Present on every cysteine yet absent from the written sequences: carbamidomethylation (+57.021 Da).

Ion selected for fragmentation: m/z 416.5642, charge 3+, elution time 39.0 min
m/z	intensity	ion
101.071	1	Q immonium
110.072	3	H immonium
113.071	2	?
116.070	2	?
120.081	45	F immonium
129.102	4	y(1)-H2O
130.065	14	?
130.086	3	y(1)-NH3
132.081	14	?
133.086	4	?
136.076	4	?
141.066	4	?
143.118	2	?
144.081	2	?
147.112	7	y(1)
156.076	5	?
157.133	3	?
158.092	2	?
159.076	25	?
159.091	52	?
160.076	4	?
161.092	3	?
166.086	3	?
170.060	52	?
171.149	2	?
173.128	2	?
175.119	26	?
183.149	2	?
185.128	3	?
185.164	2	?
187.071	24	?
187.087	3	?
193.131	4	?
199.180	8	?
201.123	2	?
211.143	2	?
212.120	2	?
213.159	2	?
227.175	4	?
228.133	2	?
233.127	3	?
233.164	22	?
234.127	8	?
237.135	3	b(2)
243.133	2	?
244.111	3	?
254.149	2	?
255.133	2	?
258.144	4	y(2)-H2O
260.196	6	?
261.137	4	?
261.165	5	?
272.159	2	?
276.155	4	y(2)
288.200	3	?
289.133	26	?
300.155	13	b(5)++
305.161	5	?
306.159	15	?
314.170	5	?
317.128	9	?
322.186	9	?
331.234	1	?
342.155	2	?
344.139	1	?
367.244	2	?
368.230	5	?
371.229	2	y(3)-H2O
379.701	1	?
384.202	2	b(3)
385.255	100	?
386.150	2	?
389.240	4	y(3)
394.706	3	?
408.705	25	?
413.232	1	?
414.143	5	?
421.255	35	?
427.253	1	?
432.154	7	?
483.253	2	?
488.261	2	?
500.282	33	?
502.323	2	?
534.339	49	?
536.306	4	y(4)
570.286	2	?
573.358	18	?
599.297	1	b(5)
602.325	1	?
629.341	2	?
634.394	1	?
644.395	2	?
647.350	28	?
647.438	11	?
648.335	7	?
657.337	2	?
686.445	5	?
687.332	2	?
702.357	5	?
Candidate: VHFSQLFLEK - 90%
Mods: none | Chemical formula: C60H90N14O15 | Error: -0.2 ppm | Explained intensity: 12% | Cleavages seen: 7 of 9 | Observed mass: 1246.671 Da | Residues the ladder does not order: V1-H2, S4-Q5

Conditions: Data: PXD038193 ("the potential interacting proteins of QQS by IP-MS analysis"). The biological material was derived from Arabidopsis thaliana. Conditions of this sample: material: anthers; time: flower stage 12-15; genotype: wild type; extract: anti-FLAG immunoprecipitation. Protein cleavage by trypsin. Acquisition: HCD on LTQ.